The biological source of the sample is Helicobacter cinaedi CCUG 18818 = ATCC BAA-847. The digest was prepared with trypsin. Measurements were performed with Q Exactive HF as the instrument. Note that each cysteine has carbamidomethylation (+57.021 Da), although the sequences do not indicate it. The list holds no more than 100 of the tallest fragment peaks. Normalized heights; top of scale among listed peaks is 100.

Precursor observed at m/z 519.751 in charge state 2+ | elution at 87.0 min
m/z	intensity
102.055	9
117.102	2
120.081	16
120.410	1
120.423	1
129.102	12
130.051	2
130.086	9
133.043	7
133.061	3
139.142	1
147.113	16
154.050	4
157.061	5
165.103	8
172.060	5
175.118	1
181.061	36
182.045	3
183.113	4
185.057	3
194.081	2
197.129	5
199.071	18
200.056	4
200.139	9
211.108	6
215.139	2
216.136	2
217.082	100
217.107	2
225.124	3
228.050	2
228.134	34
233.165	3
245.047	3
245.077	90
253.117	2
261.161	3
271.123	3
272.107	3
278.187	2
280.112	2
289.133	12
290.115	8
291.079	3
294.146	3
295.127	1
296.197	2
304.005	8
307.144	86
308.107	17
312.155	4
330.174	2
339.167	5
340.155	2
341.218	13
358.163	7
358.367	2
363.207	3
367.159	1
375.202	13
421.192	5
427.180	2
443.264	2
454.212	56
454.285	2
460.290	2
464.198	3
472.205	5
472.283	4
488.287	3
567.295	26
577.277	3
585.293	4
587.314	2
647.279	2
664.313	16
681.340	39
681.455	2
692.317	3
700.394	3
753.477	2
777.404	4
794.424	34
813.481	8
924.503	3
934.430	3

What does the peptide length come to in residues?
Residues: 8.

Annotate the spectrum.
147.113 -> y1 | 307.144 -> y2 | 454.212 -> y3 | 567.295 -> y4 | 681.340 -> y5 | 794.424 -> y6 | 245.077 -> b2 | 358.163 -> b3 | 472.205 -> b4 | 585.293 -> b5 | 129.102 -> y1-H2O | 130.086 -> y1-NH3 | 289.133 -> y2-H2O | 290.115 -> y2-NH3 | 664.313 -> y5-NH3 | 777.404 -> y6-NH3 | 217.082 -> a2 | 200.139 -> int LN-CO | 228.134 -> int LN | 233.165 -> int LF-CO | 261.161 -> int LF | 280.112 -> int FC-CO | 308.107 -> int FC | 341.218 -> int LNL | 375.202 -> int NLF | 421.192 -> int LFC | 488.287 -> int LNLF | 102.055 -> immonium E | 120.081 -> immonium F | 133.043 -> immonium C(cam)

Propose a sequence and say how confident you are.
1. DELNLFCK | 0.99

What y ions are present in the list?
y1, y2, y3, y4, y5 and y6.

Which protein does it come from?
HrgA protein (hrgA, A0AAI8MQ74), residues 117 to 124.

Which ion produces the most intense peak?
m/z 217.082 = a2; the first 2 residues (DE), charge 1+, minus CO.